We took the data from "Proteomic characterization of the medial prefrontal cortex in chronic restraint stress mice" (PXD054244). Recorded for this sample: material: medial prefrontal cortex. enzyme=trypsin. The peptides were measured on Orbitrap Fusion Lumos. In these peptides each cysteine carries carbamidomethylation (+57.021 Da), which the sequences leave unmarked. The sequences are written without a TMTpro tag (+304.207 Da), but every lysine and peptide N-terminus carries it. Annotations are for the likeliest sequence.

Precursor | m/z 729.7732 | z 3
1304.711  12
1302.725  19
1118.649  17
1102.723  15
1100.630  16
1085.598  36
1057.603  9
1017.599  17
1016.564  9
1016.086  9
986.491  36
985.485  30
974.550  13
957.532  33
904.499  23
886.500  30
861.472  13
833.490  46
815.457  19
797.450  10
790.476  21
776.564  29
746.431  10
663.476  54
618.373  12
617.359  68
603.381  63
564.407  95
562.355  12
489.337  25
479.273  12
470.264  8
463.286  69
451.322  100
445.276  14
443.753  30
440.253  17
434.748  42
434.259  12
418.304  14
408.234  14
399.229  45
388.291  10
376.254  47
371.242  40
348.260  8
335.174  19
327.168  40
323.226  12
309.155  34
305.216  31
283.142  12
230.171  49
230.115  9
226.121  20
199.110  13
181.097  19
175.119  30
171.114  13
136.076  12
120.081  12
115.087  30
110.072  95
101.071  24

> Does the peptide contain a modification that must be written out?
None.

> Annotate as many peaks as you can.
y1 451.32 | y2 564.41 | y3 663.48 | y4 776.56 | y7 1102.72 | b1 376.25 | b2 463.29 | b4 617.36 | b6 815.46 | b7 886.50 | b8 957.53 | b9 1085.60 | b2-H2O 445.28 | b6-H2O 797.45 | a1 348.26 | a9 1057.60 | int QPT-H2O 309.16 | int QPT 327.17 | int PTQL 440.25 | imm. Q 101.07 | intact tag 305.22

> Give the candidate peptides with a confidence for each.
ASPGPTAAQPTQLVLK
Assignment confidence: high
Probable co-eluting peptide: IGSLDNITHVPGGGNK/3 at m/z 729.75, with b3 562.36 | y6 833.49 | b7 1017.60 | b8 1118.65